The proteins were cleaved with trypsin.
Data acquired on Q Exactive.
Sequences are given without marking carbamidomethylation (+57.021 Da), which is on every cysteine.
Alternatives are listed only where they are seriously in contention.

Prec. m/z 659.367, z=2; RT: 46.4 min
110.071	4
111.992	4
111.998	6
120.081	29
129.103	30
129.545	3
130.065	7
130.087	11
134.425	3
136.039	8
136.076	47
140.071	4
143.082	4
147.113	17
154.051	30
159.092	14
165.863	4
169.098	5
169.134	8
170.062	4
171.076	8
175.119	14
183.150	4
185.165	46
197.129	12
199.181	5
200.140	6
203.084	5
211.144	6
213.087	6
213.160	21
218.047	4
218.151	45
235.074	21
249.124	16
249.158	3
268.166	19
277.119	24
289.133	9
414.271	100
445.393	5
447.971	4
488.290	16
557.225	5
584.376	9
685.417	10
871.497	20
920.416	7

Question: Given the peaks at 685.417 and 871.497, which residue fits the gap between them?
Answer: Here the gap is 186.080, a match for tryptophan (W) with its residue mass of 186.079.

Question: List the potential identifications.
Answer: IVSM[Oxidation]WTGIPVAK
Match confidence: 99%

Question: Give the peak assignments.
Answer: 147.113: y1; 218.151: y2; 414.271: y4; 584.376: y6; 685.417: y7; 871.497: y8; 213.160: b2; 129.103: y1-H2O; 130.087: y1-NH3; 200.140: y2-H2O; 185.165: a2; 169.134: PV-CO internal; 183.150: IP-CO internal; 197.129: PV internal; 211.144: IP internal; 235.074: SM[Oxidation] internal; 268.166: GIP internal; 159.092: immonium W